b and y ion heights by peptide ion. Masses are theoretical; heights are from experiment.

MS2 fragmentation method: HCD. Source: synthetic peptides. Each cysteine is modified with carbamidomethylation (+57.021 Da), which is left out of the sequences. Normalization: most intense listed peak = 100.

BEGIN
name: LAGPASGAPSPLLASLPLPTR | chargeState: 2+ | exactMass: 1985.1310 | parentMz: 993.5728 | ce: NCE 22
MZ,Relative intensity,Ion
175.119,3,y1
373.219,16,y3
410.240,8,b5
497.272,8,b6
554.293,7,b7
583.356,38,y5
625.330,47,b8
696.440,3,y6
783.472,9,y7
809.415,9,b10
854.509,8,y8
873.001,23,y18++
901.512,56,y19++
937.031,3,y20++
967.594,3,y9
1019.552,3,b12
1132.636,7,b13
1177.730,11,y11
1203.673,4,b14
1290.705,2,b15
1361.815,100,y13
1403.789,21,b16
1432.852,9,y14
1489.874,18,y15
1576.906,8,y16
1613.926,8,b18
END

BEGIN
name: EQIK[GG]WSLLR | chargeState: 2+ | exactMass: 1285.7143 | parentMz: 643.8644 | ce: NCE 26
MZ,Relative intensity,Ion
175.119,20,y1
258.108,31,b2
288.203,11,y2
371.193,10,b3
458.772,10,y6++
488.319,60,y4
515.314,40,y7++
674.398,100,y5
916.536,59,y6
1029.620,48,y7
END

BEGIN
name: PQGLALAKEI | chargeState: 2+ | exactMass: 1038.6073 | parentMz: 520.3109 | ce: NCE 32
MZ,Relative intensity,Ion
132.102,17,y1
226.119,100,b2
261.145,7,y2
283.140,44,b3
389.239,52,y3
390.242,8,b8++
396.224,32,b4
454.764,40,b9++
460.277,42,y4
467.261,27,b5
573.361,24,y5
580.345,34,b6
644.398,30,y6
651.382,35,b7
757.482,3,y7
779.477,13,b8
814.503,58,y8
942.562,19,y9
END

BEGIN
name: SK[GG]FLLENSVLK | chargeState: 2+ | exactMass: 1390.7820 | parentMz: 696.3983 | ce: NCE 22
MZ,Relative intensity,Ion
147.113,13,y1
260.197,11,y2
330.177,50,b2
359.265,3,y3
446.297,4,y4
477.246,30,b3
560.340,12,y5
590.330,24,b4
652.882,9,y10++
689.383,35,y6
703.414,24,b5
802.467,37,y7
832.456,8,b6
915.551,41,y8
946.499,2,b7
1033.531,2,b8
1062.619,100,y9
1132.600,7,b9
1245.684,11,b10
END

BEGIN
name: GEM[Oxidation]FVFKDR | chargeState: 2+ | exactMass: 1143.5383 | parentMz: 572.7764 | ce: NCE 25
MZ,Relative intensity,Ion
175.119,27,y1
187.071,9,b2
290.146,9,y2
334.107,27,b3
418.241,18,y3
479.744,100,y7++
481.175,18,b4
544.266,9,y8++
565.309,73,y4
580.244,18,b5
664.378,36,y5
811.446,36,y6
970.434,9,b8
END

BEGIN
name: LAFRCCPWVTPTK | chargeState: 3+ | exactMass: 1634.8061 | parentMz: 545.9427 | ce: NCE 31
MZ,Relative intensity,Ion
147.113,27,y1
185.128,31,b2
248.160,10,y2
345.213,80,y3
404.683,11,b6++
414.734,28,y7++
446.261,55,y4
453.210,5,b7++
488.298,4,b4
595.784,4,b9++
646.307,2,b10++
648.329,6,b5
652.816,10,y10++
726.350,100,y11++
731.409,22,y6
761.868,87,y12++
808.359,36,b6
828.461,31,y7
988.492,1,y8
1091.491,6,b8
END

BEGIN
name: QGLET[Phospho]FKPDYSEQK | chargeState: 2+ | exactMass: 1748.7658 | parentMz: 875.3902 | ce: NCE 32
MZ,Relative intensity,Ion
147.113,10,y1
186.087,8,b2
275.171,14,y2
299.171,6,b3
491.246,10,y4
654.309,25,y5
866.389,100,y7
994.484,30,y8
1141.552,20,y9
END